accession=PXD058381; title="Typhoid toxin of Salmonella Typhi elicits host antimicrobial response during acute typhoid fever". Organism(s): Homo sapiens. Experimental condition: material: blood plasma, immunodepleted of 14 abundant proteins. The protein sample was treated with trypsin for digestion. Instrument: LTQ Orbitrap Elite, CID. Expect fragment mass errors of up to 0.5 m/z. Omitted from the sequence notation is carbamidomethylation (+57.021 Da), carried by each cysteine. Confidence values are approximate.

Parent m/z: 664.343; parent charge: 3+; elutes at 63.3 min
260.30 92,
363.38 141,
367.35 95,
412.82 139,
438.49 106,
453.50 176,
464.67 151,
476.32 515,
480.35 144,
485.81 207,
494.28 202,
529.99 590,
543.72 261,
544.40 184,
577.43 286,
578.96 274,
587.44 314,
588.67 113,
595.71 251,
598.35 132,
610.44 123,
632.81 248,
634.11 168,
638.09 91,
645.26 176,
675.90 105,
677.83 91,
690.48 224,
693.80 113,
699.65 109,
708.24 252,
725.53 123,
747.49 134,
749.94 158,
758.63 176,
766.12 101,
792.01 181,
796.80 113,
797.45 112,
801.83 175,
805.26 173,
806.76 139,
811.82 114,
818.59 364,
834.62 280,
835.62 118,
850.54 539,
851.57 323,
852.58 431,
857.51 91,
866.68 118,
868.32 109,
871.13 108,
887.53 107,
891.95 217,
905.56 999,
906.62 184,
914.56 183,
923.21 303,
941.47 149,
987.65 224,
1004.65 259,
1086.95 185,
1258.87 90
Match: KAIGEMDNQVSQLTSELK (prob. 0.99)
PTMs: none; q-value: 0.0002; Protein match: Collectin-11 (COLEC11, Q9BWP8); Location: 120-137; Taxon: Homo sapiens; Neutral mass: 1990.007 Da; Order not shown by the fragments: K1-G4, E5-Q9, S15-E16
Peak labels: y2 (260.30), y8++ (453.50), y4 (476.32), b9++ (494.28), y5 (577.43), b11++ (587.44), y6 (690.48), b13++ (708.24), b14++ (758.63), y14++ (811.82), y7 (818.59), b16-H2O++ (857.51), b16++ (866.68), y8-H2O or y16-H2O++ (887.53), y8 (905.56), y8 13C (906.62), b17++ (923.21), y9-NH3 or b9 (987.65), y9 (1004.65)